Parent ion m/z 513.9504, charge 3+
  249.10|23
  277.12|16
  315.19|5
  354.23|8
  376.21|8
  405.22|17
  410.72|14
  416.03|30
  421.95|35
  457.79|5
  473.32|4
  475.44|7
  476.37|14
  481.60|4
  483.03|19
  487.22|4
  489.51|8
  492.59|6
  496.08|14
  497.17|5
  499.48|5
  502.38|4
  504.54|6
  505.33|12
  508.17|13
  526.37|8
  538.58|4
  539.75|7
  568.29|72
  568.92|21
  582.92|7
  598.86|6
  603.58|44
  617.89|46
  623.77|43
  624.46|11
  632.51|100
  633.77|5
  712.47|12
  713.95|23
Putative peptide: IYQGEELPHPK[+229.1629] (confidence 99%)
PTMs: a TMT 6/10/11-plex tag on K11 | Share of listed intensity explained: 53% | Residues the ladder does not order: L7-H9
Annotated peaks: 249.10 [a2], 277.12 [b2], 354.23 [y4^2+ or y7-H2O^3+], 376.21 [y1], 405.22 [b3], 410.72 [y5^2+], 421.95 [y9^3+], 473.32 [y2], 475.44 [y6^2+], 476.37 [y10^3+], 508.17 [precursor-H2O^3+], 539.75 [y7^2+], 568.29 [y8^2+], 582.92 [b10^2+], 632.51 [y9^2+], 713.95 [y10^2+]

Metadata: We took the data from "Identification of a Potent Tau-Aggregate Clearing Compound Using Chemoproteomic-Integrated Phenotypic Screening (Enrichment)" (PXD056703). organism=Homo sapiens. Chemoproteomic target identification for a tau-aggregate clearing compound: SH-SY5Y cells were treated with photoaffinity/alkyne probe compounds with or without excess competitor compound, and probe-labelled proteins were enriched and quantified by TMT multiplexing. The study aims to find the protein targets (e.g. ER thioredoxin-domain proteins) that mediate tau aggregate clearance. Experimental condition: strain: SH-SY5Y; material: cell lysate; extract: streptavidin enrichment of probe-labelled proteins. Proteolysis was carried out with trypsin. How were the spectra acquired? On Orbitrap Fusion Lumos, using CID. MS2 resolution: low (0.5 m/z tolerance).